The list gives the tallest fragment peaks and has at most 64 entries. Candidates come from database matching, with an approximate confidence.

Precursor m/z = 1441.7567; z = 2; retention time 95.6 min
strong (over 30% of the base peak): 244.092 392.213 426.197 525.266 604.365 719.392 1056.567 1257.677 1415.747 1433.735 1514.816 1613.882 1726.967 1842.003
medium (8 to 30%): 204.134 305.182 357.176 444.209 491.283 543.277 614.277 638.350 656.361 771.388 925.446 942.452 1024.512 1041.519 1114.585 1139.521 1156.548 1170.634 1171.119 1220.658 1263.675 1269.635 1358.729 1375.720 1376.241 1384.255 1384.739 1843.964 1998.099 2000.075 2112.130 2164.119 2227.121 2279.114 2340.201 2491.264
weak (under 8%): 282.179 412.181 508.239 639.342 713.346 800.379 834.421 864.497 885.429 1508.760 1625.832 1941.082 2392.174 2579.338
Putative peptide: DQLSVLDNGVDIVVGTPGRLDDLVSTGK
Assignment confidence: 99%
PTMs: none
Elemental formula: C123H208N34O45
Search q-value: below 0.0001
Observed mass: 2881.499 Da
Stretches of unproven order: P17-L20, G27-K28
Fragment annotation:
y2	204.134
b2	244.092
y3	305.182
b3	357.176
y4	392.213
b4-H2O	426.197
b4	444.209
y5	491.283
b5-H2O	525.266
b5	543.277
y6	604.365
b6-H2O	638.350
b6	656.361
y7	719.392
b7	771.388
y8	834.421
b8	885.429
b9	942.452
b10	1041.519
y21 2+	1056.567
b11-NH3	1139.521
b11	1156.548
y12	1257.677
y25 2+	1263.675
b12	1269.635
y13	1358.729
y27-NH3 2+	1375.720
y27 2+	1384.255
y14	1415.747
y15	1514.816
y16	1613.882
b16	1625.832
y17	1726.967
y18	1842.003
y20	1998.099
y21	2112.130
b21	2164.119

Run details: The sample was sourced from Mus musculus. Sample details: material: nuclear extract; extract: GFP-trap immunoprecipitate. Cleavage enzyme: trypsin. Spectra were recorded on Q Exactive HF-X using HCD fragmentation.